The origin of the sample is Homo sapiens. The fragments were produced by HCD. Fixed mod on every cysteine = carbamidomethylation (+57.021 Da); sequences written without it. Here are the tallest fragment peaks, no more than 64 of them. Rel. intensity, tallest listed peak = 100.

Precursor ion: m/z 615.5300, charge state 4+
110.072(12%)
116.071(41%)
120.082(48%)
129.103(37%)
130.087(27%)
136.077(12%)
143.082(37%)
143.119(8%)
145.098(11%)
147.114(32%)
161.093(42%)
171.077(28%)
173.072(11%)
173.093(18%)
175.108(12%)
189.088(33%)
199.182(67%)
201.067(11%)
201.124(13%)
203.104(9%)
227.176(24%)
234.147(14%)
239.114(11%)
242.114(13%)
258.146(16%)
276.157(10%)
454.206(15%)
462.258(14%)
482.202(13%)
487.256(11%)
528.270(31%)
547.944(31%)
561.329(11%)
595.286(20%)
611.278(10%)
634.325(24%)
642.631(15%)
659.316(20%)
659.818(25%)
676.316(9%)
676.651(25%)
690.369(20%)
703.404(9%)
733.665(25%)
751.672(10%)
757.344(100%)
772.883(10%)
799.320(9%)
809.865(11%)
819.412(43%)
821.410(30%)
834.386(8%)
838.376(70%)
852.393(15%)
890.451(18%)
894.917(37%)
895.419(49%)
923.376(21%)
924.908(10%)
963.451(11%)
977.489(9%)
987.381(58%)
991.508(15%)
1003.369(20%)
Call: STAGDTHLGGEDFDNRMVSHLAE 0.60
Measured neutral mass: 2458.091 Da
Fragment ions: 110.07 = imm H | 120.08 = imm F | 161.09 = a2 | 171.08 = b2-H2O | 189.09 = b2 | 242.11 = b3-H2O | 611.28 = precursor-NH3^4 | 659.82 = y11^2 | 676.65 = y18^3 | 895.42 = y16^2